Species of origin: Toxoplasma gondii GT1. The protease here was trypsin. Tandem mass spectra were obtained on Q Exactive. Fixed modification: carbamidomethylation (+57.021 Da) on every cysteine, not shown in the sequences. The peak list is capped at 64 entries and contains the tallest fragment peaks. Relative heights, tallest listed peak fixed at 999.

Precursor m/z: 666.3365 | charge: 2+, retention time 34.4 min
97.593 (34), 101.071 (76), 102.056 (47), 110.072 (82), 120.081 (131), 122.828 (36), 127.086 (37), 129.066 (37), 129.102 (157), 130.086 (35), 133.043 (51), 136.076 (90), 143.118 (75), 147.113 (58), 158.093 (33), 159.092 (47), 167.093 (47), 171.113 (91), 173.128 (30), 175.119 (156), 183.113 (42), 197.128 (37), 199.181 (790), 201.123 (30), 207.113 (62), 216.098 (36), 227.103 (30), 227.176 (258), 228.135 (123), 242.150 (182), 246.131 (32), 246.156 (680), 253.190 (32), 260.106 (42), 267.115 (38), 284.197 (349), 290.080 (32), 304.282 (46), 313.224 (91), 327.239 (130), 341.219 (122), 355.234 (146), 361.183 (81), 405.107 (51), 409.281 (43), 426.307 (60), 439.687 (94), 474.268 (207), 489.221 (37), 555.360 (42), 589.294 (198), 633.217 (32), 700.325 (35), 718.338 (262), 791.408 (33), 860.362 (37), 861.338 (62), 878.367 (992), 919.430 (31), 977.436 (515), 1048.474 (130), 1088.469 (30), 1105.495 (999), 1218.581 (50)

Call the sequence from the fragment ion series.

At charge 2+, a precursor m/z of 666.3365 gives a neutral mass of 1330.658 Da.

y series from the C-terminal end, starting value H2O + H+ (19.018):
y1 175.119: +156.101 = R
y2 246.156: +71.037 = A
y3 361.183: +115.027 = D
y4 474.268: +113.085 = L/I
y5 589.294: +115.026 = D
y6 718.338: +129.044 = E
y7 878.367: +160.029 = C(+57.02)
y8 977.436: +99.069 = V
y9 1048.474: +71.038 = A
y10 1105.495: +57.021 = G
y11 1218.581: +113.086 = L/I
The whole peptide (MH+) lies 113.08 above the last y ion, matching L/I

In the b series, reading runs from the N-terminus and begins at a proton (1.007):
b2 227.176: +226.169 = perhaps L/I + L/I
b3 284.197: +57.021 = G
b4 355.234: +71.037 = A

We match the spectrum to LLGAVCEDIDAR, calculated mass 1330.655 Da. The masses do not tell L from I, so that choice is not read from the ladders.

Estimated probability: 99%
Explained peaks: internal GA-CO (101.071), imm(E) (102.056), internal GA (129.066), imm(C(cam)) (133.043), internal LG-CO (143.118), y1-NH3 (158.093), internal LG (171.113), y1 (175.119), a2 (199.181), b2 (227.176), internal GAV (228.135), internal LGA (242.150), y2 (246.156), internal VC (260.106), b3 (284.197), internal CE (290.080), a4 (327.239), internal LGAV (341.219), b4 (355.234), y3 (361.183), internal CED (405.107), y7^2+ (439.687), y4 (474.268), y8^2+ (489.221), y5 (589.294), y6-H2O (700.325), y6 (718.338), y7-H2O (860.362), y7-NH3 (861.338), y7 (878.367), y8 (977.436), y9 (1048.474), y10-NH3 (1088.469), y10 (1105.495), y11 (1218.581)